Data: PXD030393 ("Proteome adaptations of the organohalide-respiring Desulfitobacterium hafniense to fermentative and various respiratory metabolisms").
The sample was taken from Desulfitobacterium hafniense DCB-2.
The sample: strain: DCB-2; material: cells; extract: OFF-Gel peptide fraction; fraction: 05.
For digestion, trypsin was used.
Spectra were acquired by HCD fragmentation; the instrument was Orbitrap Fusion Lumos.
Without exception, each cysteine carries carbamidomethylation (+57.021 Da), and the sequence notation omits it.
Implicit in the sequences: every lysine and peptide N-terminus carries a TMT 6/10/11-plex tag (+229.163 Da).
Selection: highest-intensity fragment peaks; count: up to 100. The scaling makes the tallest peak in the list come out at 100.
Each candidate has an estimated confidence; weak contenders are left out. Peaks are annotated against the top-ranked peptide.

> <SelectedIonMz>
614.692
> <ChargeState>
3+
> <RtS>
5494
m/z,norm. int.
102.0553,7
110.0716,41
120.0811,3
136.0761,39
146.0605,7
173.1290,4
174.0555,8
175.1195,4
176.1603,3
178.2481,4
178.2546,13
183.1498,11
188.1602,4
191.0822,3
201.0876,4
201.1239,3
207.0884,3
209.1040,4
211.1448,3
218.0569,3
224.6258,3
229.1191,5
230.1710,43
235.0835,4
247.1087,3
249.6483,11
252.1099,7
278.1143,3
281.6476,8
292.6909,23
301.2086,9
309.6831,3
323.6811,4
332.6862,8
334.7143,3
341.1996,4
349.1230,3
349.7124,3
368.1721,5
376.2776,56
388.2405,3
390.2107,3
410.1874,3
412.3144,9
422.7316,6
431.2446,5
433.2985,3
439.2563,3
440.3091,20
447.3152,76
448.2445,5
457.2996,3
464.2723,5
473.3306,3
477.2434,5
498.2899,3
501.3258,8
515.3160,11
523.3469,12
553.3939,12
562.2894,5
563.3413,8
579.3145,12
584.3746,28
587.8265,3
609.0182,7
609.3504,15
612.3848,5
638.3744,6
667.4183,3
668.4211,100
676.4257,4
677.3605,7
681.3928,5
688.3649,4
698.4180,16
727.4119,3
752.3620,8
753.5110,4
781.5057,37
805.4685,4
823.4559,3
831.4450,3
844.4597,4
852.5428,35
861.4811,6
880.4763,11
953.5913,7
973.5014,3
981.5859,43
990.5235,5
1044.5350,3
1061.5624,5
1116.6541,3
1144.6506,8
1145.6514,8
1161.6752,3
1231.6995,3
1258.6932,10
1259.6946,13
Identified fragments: b4 668.4211, y2 447.3152, y1 376.2776, whole tag 230.1710, b7 981.5859, imm(H) 110.0716, imm(Y) 136.0761, b5 781.5057, b6 852.5428, y3 584.3746, y3^2+ 292.6909, b2 440.3091, y4 698.4180, b9 isotope 1259.6946, y8-NH3^2+ 579.3145, b3 553.3939, b9 1258.6932, a2 412.3144, b8 isotope 1145.6514, b8 1144.6506, imm(E) 102.0553, int(NH) 252.1099, a7 953.5913, parent-NH3^3+ 609.0182, y5 861.4811, y5-NH3^2+ 422.7316, y6 990.5235, y4-NH3 681.3928, y5^2+ 431.2446, y7 1061.5624, int(LD) 229.1191, int(HA) 209.1040, y4-NH3^2+ 341.1996, a5 753.5110, y5-NH3 844.4597, int(AE) 201.0876, a8 1116.6541, y7-NH3 1044.5350, y4^2+ 349.7124, int(LD-CO) 201.1239, y6-NH3 973.5014, y8^2+ 587.8265, int(YN) 278.1143
Proposed peptide: PILDIAEYNHAK
Estimated confidence: 99%
Formula: C79[13C]8H138N18[15N]2O23 | Share of listed intensity explained: 71% | Bond coverage: 10 of 11 | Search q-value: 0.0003 | Order not shown by the fragments: P1-I2